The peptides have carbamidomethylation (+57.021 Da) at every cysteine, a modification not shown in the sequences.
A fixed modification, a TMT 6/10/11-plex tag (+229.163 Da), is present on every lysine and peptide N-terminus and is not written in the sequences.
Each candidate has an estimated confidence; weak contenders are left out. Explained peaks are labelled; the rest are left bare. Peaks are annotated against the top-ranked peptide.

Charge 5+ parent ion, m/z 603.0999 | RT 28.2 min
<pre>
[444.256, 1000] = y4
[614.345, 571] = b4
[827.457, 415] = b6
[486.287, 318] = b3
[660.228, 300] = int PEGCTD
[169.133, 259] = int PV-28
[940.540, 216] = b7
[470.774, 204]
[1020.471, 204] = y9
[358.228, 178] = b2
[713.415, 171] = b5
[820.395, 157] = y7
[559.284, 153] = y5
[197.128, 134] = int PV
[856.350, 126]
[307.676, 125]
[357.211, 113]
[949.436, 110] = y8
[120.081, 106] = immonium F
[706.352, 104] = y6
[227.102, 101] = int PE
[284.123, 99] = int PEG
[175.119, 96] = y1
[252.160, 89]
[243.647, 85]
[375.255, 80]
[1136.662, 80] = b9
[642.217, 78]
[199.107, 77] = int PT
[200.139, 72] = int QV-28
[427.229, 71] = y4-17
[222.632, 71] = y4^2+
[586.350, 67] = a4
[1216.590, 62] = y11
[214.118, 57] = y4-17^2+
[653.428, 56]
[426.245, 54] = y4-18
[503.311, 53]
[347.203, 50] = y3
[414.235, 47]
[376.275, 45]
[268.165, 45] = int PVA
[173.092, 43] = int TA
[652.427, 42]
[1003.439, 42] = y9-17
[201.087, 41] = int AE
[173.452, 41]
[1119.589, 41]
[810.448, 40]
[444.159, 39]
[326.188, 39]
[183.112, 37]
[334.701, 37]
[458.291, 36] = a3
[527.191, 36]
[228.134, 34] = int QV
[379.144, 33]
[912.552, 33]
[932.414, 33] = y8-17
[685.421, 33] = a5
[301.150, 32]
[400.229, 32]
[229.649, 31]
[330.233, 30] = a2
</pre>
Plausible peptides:
1) GAQQVNLPVPEGCTDPVAENFDPTAR (0.99)
Chemical formula: C126[13C]4H204N35[15N]O44S
Precursor error: -0.9 ppm
Share of listed intensity explained: 78%
Backbone bonds with an ion: 16 of 25
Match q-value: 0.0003
Taxon: Arabidopsis thaliana

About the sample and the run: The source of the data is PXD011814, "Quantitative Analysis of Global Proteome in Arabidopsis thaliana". Material from Arabidopsis thaliana was analysed. Conditions of this sample: material: seedling. Proteins were subjected to digestion with trypsin. For these measurements the instrument was Q Exactive and fragmentation was done by HCD.